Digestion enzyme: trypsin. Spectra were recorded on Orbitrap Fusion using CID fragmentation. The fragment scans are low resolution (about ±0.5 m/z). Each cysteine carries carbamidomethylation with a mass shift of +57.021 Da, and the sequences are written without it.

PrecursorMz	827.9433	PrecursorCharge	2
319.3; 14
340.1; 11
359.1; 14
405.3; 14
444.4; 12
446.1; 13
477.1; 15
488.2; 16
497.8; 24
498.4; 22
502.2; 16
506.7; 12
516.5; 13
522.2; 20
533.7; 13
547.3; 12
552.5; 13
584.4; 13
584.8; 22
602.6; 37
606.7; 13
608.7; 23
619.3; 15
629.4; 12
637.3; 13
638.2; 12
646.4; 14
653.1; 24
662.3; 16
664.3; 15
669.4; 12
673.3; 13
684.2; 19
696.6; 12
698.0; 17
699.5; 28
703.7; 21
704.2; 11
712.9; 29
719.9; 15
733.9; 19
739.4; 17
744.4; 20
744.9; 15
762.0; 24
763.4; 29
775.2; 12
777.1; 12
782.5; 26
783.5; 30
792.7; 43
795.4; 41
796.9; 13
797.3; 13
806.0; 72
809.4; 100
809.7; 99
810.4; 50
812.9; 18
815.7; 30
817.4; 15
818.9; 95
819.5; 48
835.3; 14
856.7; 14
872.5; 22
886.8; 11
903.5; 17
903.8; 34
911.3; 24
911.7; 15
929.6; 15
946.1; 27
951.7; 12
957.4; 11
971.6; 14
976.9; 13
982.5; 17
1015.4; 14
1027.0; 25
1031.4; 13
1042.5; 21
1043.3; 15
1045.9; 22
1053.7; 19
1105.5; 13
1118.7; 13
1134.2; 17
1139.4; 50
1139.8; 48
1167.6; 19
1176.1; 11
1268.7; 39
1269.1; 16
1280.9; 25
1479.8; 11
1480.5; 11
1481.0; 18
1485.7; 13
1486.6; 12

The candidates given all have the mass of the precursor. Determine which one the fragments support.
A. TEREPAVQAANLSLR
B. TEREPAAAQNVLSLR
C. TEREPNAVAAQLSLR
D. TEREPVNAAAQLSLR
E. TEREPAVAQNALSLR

Selected: A, TEREPAVQAANLSLR. Ion matches (b and y): 22 for A, 14 for B, 13 for C, 13 for D and 18 for E.

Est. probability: 99%
What each peak is: 488.2 y4 or a4; 498.4 b4-18; 516.5 b4; 602.6 y5; 673.3 y6; 684.2 b6; 744.4 y7; 783.5 b7; 818.9 prec-18^2; 872.5 y8; 911.7 b8; 971.6 y9; 982.5 b9; 1042.5 y10; 1053.7 b10; 1139.4 y11; 1167.6 b11; 1268.7 y12; 1280.9 b12; 1481.0 b14